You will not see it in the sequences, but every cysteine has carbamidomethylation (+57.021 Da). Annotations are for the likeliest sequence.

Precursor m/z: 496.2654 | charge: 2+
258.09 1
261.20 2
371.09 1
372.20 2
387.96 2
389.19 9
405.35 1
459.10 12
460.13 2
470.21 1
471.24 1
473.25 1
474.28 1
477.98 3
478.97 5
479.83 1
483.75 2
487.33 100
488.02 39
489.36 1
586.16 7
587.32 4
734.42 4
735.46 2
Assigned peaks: 261.20 y2; 389.19 y3; 734.42 y6; 586.16 b5-17; 487.33 precursor-18^2; 735.46 y6+i
Possible identities: {"QEFVVQNK": 0.99}
Modified residues: none
Elemental formula: C44H70N12O14
Matched intensity: 60%
Bond coverage: 3 of 7
Observed mass: 990.516 Da
Residues the ladder does not order: Q1-E2, F3-V5, N7-K8

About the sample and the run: Species sampled: Trypanosoma brucei. Sample conditions: material: cell lysate; treatment: affinity pull-down with TbUMSBP2 bait; extract: high-salt eluate, SDS-PAGE gel band, tryptic digest. Protein digestion was performed with trypsin. Recorded with CID fragmentation (instrument: LTQ Orbitrap). Low-resolution MS/MS; allow 0.5 m/z on fragment masses.